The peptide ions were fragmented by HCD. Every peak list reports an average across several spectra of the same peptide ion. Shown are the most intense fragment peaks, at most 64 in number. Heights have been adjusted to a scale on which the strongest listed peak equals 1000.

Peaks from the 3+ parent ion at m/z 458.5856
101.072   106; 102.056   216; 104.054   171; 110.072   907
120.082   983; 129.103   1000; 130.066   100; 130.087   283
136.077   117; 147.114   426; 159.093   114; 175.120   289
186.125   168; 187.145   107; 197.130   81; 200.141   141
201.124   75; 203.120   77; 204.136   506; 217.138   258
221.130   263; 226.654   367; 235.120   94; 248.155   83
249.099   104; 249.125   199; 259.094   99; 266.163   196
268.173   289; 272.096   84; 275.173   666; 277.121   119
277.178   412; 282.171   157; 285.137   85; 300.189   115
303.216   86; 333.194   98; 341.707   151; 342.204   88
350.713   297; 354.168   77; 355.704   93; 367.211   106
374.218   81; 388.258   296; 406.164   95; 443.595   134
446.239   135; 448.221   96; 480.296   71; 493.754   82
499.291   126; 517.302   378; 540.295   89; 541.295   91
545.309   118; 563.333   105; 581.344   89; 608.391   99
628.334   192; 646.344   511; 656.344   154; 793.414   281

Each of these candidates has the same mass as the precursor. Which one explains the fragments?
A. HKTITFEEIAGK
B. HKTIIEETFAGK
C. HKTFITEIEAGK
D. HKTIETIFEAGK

HKTITFEEIAGK, listed as A.

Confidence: 0.99
Peak identities: 129.103 is y1-H2O, 120.082 is immonium F, 110.072 is immonium H, 275.173 is y3, 646.344 is y6, 204.136 is y2, 147.114 is y1, 517.302 is y5, 388.258 is y4, 130.087 is y1-NH3, 793.414 is y7, 221.130 is internal TF-CO, 102.056 is immonium E, 249.125 is internal TF, 266.163 is b2, 628.334 is y6-H2O, 186.125 is y2-H2O, 282.171 is b5-H2O^2, 499.291 is y5-H2O, 277.121 is internal FE, 367.211 is b3, 563.333 is b5-H2O, 259.094 is internal EE, 406.164 is internal FEE, 355.704 is b6-H2O^2, 541.295 is b9-H2O^2, 581.344 is b5, 248.155 is b2-H2O, 493.754 is b8^2, 480.296 is b4